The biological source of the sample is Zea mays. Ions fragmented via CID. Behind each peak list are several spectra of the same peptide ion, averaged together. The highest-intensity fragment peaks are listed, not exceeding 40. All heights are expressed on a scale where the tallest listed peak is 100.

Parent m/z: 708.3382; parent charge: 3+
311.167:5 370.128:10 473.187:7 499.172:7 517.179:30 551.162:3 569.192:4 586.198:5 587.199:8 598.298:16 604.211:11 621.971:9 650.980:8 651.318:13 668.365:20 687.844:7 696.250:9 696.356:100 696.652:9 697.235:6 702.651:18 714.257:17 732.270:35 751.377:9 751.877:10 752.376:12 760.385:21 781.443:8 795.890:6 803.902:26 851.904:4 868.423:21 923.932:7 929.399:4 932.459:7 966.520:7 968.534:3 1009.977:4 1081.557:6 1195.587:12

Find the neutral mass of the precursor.
The expression (m/z − 1.00728) × 3 evaluates to 2121.993 Da.

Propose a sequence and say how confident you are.
DGSQESQPVNN[+0.9840]GQLPHSTVK (good)

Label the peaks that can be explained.
696.36  y13++
732.27  b7
517.18  b5
803.90  y15++
760.39  y14++
868.42  y16++
668.37  y6
702.65  precursor-NH3+++
714.26  b7-H2O
598.30  y11++
651.32  y18+++ M+1
752.38  y14-NH3++ M+1
1195.59  y11
604.21  b6
370.13  b4-H2O
751.88  y14-NH3++
751.38  y14-H2O++
621.97  y17+++
650.98  y18+++
781.44  y7
932.46  y17++
687.84  y13-NH3++
923.93  y17-NH3++
966.52  y9
473.19  internal QESQ
499.17  b5-H2O
1081.56  y10
311.17  internal PVN
586.20  b6-H2O